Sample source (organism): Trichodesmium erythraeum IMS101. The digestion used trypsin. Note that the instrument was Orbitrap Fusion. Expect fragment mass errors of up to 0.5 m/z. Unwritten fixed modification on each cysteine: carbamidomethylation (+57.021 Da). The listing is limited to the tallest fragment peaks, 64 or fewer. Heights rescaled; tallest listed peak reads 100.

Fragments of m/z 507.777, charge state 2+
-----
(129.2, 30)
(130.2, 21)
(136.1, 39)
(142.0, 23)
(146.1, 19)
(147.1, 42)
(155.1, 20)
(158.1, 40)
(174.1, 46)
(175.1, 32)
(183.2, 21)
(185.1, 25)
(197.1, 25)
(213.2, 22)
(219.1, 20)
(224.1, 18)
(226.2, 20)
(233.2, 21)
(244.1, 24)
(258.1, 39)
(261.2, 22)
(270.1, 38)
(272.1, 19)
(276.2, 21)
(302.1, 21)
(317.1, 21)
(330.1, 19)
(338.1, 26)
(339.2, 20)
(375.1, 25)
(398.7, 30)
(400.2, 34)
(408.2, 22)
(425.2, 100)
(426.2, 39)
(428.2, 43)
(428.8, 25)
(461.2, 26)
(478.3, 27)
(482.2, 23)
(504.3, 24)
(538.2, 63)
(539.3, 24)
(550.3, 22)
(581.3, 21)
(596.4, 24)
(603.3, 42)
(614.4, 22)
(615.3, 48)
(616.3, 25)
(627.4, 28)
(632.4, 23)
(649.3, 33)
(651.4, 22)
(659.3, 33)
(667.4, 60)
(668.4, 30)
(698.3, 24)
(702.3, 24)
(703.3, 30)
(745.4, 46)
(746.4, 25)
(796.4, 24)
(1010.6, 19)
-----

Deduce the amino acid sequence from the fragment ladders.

The precursor has m/z 507.777 and charge 2+, which gives a neutral mass of 1013.539 Da.

For the y series, read from the C-terminus and start from water plus a proton (19.018):
y1 147.1: +128.1 = K/Q
y2 276.2: +129.1 = E
y3 375.1: +98.9 = V
y4 504.3: +129.2 = E
y5 632.4: +128.1 = K/Q
y6 745.4: +113.0 = L/I
MH+ exceeds the last y ion by 269.1, corresponding to maybe L/I + R; order not shown

Starting from a proton (1.007), the b series reads from the N-terminus:
b? 142.0: +141.0 = an unresolved gap
b? 270.1: +128.1 = K/Q

These singly charged ions give only part of the sequence: <gap 141.0>(K/Q)L(K/Q)EVE(K/Q). Each L may be isoleucine.

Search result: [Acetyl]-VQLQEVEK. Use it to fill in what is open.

141.0 Da is [Acetyl]-V, whose residues add up to 141.079.
Peptide mass: 1013.539 Da (calculated).

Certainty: confident
Fragment matches: 745.4 is y6, 147.1 is y1, 270.1 is b2, 129.2 is y1-H2O, 375.1 is y3, 746.4 is y6 iso1, 504.3 is y4, 632.4 is y5, 142.0 is b1, 614.4 is y5-H2O, 276.2 is y2